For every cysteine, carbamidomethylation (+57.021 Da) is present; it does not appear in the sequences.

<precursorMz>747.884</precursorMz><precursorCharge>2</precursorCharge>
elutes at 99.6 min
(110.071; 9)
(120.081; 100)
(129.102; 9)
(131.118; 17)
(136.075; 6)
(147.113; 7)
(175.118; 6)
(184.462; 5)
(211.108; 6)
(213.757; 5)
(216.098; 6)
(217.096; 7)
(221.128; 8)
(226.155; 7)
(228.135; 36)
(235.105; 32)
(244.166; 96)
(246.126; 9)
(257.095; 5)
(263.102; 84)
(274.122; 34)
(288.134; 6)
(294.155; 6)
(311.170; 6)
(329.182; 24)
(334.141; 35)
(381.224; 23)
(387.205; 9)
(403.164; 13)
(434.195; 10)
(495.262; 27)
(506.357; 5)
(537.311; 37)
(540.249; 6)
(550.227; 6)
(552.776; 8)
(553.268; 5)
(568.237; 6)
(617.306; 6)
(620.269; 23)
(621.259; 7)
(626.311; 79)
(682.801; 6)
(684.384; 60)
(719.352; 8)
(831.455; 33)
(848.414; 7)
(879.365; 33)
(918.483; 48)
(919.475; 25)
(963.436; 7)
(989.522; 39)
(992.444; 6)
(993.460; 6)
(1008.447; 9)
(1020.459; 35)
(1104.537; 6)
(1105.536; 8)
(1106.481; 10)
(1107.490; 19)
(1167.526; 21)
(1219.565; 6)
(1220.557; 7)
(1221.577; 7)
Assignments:
110.07 H immonium
120.08 F immonium
129.10 y1-H2O
147.11 y1
217.10 SF-H2O internal
226.16 y2-H2O
235.11 SF internal
244.17 y2
263.10 FD internal
294.16 GVH internal
334.14 FDA internal
381.22 y3
495.26 y9^2
537.31 y5
552.78 y10^2
617.31 y11-H2O^2
684.38 y6
831.46 y7
918.48 y8
989.52 y9
1104.54 y10
1105.54 y10 isotope
Top candidate: SRFDASFFGVHPK (confidence 90%)
Explained intensity: 55%
Taxon: Homo sapiens
Precursor neutral mass: 1493.753 Da
Order taken from the database: S1-F3, G9-V10

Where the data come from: The sample material stems from Homo sapiens. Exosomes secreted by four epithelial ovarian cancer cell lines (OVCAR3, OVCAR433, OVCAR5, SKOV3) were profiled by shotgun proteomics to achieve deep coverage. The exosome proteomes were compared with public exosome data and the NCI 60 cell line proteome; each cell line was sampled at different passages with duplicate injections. Sample conditions: strain: OVCAR3; material: exosomes from cell culture; health: epithelial ovarian cancer; method: Q Exactive LC-MS/MS. Ions fragmented via HCD.